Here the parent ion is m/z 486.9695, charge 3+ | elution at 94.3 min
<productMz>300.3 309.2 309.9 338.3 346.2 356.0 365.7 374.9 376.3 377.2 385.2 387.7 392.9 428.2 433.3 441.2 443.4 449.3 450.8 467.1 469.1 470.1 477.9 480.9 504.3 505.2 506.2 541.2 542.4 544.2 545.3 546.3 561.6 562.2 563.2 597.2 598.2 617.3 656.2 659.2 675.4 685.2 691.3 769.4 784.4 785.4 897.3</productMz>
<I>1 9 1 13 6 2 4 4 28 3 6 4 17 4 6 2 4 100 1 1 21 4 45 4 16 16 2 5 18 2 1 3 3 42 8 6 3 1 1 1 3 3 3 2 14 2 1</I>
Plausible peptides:
- [TMT6plex]-GELGVVLGEK[TMT6plex] (0.98)
Elemental formula: C60[13C]8H117N13[15N]2O19
Precursor error: +0.5 ppm
Bond coverage: 5 of 9
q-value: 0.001
Species: Mus musculus
Neutral mass: 1457.887 Da
Interpreted peaks: 338.3 -> y4^2, 376.3 -> y1, 377.2 -> y1+i, 387.7 -> y5^2, 392.9 -> b6^2, 449.3 -> b7^2, 477.9 -> b8^2, 505.2 -> y2, 506.2 -> y2+i, 542.4 -> b9^2, 544.2 -> y3-H2O, 562.2 -> y3, 563.2 -> y3+i, 675.4 -> y4, 685.2 -> b5, 784.4 -> b6, 785.4 -> b6+i

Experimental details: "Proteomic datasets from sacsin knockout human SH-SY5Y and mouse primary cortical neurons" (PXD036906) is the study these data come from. Species of origin: Mus musculus. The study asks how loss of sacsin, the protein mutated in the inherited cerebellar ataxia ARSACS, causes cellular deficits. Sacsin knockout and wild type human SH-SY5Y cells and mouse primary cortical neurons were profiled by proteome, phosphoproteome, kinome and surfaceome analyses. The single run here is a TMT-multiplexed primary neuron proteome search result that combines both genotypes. Peptides were generated by digestion with trypsin. MS2 fragmentation method: CID. Fragment m/z values are accurate only to about 0.5.